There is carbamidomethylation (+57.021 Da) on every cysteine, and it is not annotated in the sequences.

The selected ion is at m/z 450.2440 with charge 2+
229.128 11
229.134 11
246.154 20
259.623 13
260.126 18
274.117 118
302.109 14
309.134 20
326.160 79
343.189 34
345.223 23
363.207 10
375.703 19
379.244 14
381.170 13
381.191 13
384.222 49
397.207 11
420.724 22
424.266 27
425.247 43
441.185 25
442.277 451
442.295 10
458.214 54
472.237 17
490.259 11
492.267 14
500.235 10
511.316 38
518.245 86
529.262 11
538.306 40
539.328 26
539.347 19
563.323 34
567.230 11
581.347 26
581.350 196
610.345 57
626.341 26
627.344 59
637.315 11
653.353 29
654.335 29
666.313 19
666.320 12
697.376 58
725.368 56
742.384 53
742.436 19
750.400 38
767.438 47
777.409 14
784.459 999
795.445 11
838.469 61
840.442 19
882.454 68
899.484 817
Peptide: DWRPVAR (secure, 99%)
Modifications: none
Chemical formula: C40H62N14O10
Monoisotopic mass: 898.4773 Da
Backbone bonds with an ion: 6 of 6
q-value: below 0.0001
Source protein: Probable cytosol aminopeptidase (pepA, A0A0H3C759)
Location: 524-530
Peak labels:
246.154: y2+
345.223: y3+
442.277: y4+
784.459: y6+
302.109: b2+
458.214: b3+
654.335: b5+
725.368: b6+
229.128: y2-NH3+
424.266: y4-H2O+
425.247: y4-NH3+
581.350: y5-NH3+
767.438: y6-NH3+
384.222: y6-NH3++
441.185: b3-NH3+
637.315: b5-NH3+
274.117: a2+
626.341: a5+
697.376: a6+
899.484: precursor+
343.189: int. WR

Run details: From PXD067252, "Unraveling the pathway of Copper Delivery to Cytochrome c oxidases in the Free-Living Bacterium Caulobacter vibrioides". Organism of origin: Caulobacter vibrioides NA1000. The sample: strain: NA1000; material: whole cells. Proteolysis: trypsin. Source instrument: timsTOF Pro.